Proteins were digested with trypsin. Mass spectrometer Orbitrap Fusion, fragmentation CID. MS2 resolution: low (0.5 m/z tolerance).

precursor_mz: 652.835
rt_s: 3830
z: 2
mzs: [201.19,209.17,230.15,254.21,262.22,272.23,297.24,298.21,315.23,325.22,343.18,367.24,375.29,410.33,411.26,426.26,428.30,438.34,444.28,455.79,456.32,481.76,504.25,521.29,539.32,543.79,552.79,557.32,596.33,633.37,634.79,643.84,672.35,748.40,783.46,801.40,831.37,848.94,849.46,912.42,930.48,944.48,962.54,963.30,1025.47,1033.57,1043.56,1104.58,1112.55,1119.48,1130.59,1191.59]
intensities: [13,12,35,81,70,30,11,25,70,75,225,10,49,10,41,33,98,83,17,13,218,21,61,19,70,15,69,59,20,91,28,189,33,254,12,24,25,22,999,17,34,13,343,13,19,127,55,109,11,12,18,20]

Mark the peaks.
{"b2": 201.19, "b3-18": 254.21, "y2": 262.22, "b3": 272.23, "a4": 315.23, "b4-18": 325.22, "b4": 343.18, "y3": 375.29, "a5": 428.30, "b5-18": 438.34, "b5": 456.32, "y8(2+)": 481.76, "y4": 504.25, "b6-18": 539.32, "y10(2+)": 552.79, "b6": 557.32, "y11(2+)": 596.33, "y5": 633.37, "prec-18(2+)": 643.84, "b7": 672.35, "y6": 748.40, "b8-18": 783.46, "b8": 801.40, "y7-18": 831.37, "y7": 849.46, "b9": 930.48, "y8-18": 944.48, "y8": 962.54, "y9": 1033.57, "b10": 1043.56, "y10": 1104.58, "b11-18": 1112.55, "b11": 1130.59}

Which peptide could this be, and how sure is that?
LSAAITDEELSR
Confidence: 99%
Lower-ranked matches: none found

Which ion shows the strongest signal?
At m/z 849.46 the ion is y7, which denotes the last 7 residues (TDEELSR), charge 1+.

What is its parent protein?
Mitochondrial-processing peptidase subunit alpha (AB1Y20_007074, A0AB34J273), residues 379 to 390.

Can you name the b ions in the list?
b2, b3, b4, b5, b6, b7, b8, b9, b10 and b11.

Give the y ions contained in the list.
y2, y3, y4, y5, y6, y7, y8, y9, y10 and y11.